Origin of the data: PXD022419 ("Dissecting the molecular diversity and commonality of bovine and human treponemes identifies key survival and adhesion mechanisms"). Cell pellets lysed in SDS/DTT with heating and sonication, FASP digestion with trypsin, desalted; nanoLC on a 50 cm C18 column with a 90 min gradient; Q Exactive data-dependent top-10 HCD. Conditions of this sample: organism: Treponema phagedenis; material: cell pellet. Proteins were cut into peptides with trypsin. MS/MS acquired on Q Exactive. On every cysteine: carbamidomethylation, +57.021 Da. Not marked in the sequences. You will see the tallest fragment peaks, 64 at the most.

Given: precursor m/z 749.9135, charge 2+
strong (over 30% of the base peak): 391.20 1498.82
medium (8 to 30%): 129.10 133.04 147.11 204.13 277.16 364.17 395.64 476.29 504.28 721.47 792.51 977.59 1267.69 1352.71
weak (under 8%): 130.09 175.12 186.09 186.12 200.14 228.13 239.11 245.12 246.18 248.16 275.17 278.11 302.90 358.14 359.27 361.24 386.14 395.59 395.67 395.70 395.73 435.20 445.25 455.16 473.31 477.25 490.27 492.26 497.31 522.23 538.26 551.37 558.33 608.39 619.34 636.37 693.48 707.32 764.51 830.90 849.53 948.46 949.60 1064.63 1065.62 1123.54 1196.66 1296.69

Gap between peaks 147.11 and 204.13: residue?
The gap is 57.02, which matches glycine (G), residue mass 57.02.

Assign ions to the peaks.
147.11  y(1)
204.13  y(2)
275.17  y(3)
435.20  y(4)
522.23  y(5)
707.32  y(7)
948.46  y(10)
551.37  b(5)
608.39  b(6)
721.47  b(7)
361.24  b(7)^2+
792.51  b(8)
849.53  b(9)
977.59  b(10)
1064.63  b(11)
1352.71  b(14)
129.10  y(1)-H2O
130.09  y(1)-NH3
186.12  y(2)-H2O
693.48  a(7)
764.51  a(8)
949.60  a(10)
1498.82  p
133.04  immonium C(cam)

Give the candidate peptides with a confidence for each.
1. RAPIIGLAGQSCAGK - 0.99

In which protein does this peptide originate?
Dephospho-CoA kinase (coaE, A0A0B7GXA3, Treponema phagedenis), residues 5 to 19.